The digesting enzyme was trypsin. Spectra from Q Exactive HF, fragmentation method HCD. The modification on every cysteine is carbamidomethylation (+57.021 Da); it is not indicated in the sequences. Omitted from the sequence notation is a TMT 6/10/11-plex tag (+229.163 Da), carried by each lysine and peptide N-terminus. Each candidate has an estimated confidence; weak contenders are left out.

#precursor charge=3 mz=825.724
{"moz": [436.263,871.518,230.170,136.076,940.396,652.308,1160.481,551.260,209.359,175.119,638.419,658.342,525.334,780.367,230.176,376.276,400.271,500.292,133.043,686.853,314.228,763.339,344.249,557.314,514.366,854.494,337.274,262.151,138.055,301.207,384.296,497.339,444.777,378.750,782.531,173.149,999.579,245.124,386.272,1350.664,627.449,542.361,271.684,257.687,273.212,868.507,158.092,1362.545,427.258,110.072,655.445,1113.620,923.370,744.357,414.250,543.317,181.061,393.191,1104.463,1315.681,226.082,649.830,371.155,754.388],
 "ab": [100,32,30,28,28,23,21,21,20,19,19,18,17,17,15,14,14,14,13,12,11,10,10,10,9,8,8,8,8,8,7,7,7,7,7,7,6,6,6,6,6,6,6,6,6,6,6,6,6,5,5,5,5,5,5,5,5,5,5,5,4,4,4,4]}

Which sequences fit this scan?
  RGVITDQNSDGYCQTGTMSR | 0.99

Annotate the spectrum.
Imm-C(cam) at 133.043, Imm-Y at 136.076, y1-17 at 158.092, y1 at 175.119, cleaved tag at 230.170, y2-17 at 245.124, y2 at 262.151, b3^2 at 271.684, b5^2 at 378.750, b1 at 386.272, y3 at 393.191, b6-18^2 at 427.258, b6^2 at 436.263, b7^2 at 500.292, a3 at 514.366, b3-17 at 525.334, b3 at 542.361, y5 at 551.260, b8^2 at 557.314, a4 at 627.449, b4-17 at 638.419, b10-17^2 at 649.830, y6 at 652.308, b4 at 655.445, b10^2 at 658.342, b11^2 at 686.853, y7-17 at 763.339, y7 at 780.367, b6-17 at 854.494, b6 at 871.518, y8-17 at 923.370, y8 at 940.396, b7 at 999.579, b8 at 1113.620, y10 at 1160.481, b10 at 1315.681, y12 at 1362.545

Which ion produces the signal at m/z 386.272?
m/z 386.272 is labelled b1, which refers to the first residue (R), charge 1+.

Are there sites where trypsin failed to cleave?
Cleavage was missed after R1, for a total of 1.